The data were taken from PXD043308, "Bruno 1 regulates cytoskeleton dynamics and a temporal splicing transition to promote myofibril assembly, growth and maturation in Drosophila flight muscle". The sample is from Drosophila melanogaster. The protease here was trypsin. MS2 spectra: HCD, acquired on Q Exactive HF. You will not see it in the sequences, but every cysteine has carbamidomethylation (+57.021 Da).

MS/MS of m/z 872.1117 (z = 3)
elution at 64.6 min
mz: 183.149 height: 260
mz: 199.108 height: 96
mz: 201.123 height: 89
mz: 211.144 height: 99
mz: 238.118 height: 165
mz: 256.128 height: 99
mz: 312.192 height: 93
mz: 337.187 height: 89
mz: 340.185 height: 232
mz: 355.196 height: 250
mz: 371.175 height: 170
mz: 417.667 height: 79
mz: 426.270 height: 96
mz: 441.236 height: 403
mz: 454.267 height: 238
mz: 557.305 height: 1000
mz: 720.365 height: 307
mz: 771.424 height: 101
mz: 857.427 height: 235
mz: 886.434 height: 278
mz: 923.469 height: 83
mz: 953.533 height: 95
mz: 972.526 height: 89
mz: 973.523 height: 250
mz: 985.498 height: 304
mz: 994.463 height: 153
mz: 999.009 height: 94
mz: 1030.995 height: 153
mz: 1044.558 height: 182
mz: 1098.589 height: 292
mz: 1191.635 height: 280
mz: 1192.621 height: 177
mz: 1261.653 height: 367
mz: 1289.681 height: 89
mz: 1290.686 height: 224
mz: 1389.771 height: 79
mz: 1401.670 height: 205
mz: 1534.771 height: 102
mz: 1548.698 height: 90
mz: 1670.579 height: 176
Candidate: TPIELSQALIM[+15.9949]SESLQHYPGQQK (99%)
Molecular formula: C114H184N30O38S; Calculated monoisotopic mass: 2613.3109 Da; Error: +0.9 ppm; From protein: Muscle-specific protein 300 kDa (Msp300, M9MRD1); Protein's organism: Drosophila melanogaster; Measured neutral mass: 2613.313 Da; Stretches of unproven order: T1-P2, S6-Q7, A8-L9, S12-S14, P19-K23
Annotated peaks: 557.305: y5, 720.365: y6, 857.427: y7, 985.498: y8, 1098.589: y9, 1401.670: y12, 1548.698: y13, 923.469: y16++, 1030.995: y18++, 199.108: b2, 312.192: b3, 441.236: b4, 953.533: b9, 999.009: y18-CH4SO++, 183.149: int. PI-CO, 201.123: int. LS, 211.144: int. PI, 340.185: int. PIE, 426.270: int. QALI